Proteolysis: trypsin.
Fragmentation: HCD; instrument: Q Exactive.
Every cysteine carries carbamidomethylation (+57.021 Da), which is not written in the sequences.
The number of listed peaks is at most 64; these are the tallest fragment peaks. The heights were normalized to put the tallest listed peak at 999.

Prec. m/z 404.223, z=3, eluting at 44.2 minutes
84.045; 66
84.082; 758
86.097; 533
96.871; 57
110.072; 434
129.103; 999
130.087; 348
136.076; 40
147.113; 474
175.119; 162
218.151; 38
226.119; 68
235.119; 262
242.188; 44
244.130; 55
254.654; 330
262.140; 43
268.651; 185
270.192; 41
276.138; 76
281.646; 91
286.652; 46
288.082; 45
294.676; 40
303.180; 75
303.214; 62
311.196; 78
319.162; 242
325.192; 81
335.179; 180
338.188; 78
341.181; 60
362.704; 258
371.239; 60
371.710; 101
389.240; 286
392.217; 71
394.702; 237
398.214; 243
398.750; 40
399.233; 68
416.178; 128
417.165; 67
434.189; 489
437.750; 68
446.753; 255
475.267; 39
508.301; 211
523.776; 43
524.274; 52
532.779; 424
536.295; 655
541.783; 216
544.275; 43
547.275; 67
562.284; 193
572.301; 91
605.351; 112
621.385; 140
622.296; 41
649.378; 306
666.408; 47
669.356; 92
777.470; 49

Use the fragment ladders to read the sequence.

Precursor neutral mass is 1209.647 Da (m/z 404.223, charge state 3+).

y-ion ladder, read starting at the C-terminus, from H2O plus a proton (19.018):
y1 147.113: +128.095 = K
y2 262.140: +115.027 = D
y3 319.162: +57.022 = G
y4 434.189: +115.027 = perhaps D
y5 562.284: +128.095 = K
Whole peptide (MH+) minus the last y ion: 648.37 = a gap (residues unknown)

For the b series, read from the N-terminus and start from a proton (1.007):
b2 270.192: +269.185 = a gap (could be L/I + R, in either order)
b3 399.233: +129.041 = E
b4 536.295: +137.062 = H
b5 649.378: +113.083 = L/I
b6 777.470: +128.092 = K

Sequence with mass gaps: {269.185}EHLK{115.027}GDK. Leu and Ile weigh the same, so both are written L.

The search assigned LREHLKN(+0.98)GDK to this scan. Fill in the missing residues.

The gap of 269.185 is LR, calculated 269.185.
The gap of 115.027 is N(+0.98), calculated 115.027.
Whole peptide: calculated 1209.647 Da, measured 1209.647.

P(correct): 99%
Explained peaks:
84.045	imm. E-H2O
84.082	imm. K-NH3
86.097	imm. L/I
110.072	imm. H
129.103	y1-H2O+
130.087	y1-NH3+
147.113	y1+
242.188	LK internal
244.130	y2-H2O+
262.140	y2+
268.651	b4++
270.192	b2+
281.646	y5++
288.082	N(+0.98)GD internal
319.162	y3+
325.192	b5++
338.188	y6++
371.239	a3+
389.240	b6++
399.233	b3+
416.178	y4-H2O+
417.165	y4-NH3+
434.189	y4+
437.750	b7-H2O++
446.753	b7++
475.267	b8++
508.301	a4+
523.776	b9-H2O++
524.274	b9-H2O++ M+1
532.779	b9++
536.295	b4+
544.275	y5-H2O+
562.284	y5+
621.385	a5+
649.378	b5+
777.470	b6+